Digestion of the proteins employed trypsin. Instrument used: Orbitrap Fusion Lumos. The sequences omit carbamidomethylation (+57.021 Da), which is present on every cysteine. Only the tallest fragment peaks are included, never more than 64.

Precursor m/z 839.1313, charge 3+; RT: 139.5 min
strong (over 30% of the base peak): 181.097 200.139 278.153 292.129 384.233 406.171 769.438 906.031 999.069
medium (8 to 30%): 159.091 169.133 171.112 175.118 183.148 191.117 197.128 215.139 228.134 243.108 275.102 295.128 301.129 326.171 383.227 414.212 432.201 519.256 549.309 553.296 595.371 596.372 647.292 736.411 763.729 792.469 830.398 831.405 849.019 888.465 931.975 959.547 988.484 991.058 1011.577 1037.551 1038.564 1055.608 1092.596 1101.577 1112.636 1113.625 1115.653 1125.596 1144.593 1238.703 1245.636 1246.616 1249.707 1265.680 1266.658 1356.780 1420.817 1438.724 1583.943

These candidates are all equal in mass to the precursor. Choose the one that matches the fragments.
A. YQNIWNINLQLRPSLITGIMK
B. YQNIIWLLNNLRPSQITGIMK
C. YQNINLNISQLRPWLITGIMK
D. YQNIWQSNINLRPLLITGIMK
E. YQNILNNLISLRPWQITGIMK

YQNIWNINLQLRPSLITGIMK, candidate A. Matched b and y ions by option: 14 for A, 9 for B, 8 for C, 9 for D and 8 for E.

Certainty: 0.99
Interpreted peaks: 159.091 Imm-W; 275.102 b2-NH3; 278.153 y2; 292.129 b2; 406.171 b3; 414.212 internal NIW; 519.256 b4; 549.309 y5; 792.469 y14++; 849.019 y15++; 906.031 y16++; 959.547 y9; 999.069 y17++; 1055.608 y18++; 1112.636 y19++; 1115.653 y10; 1583.943 y14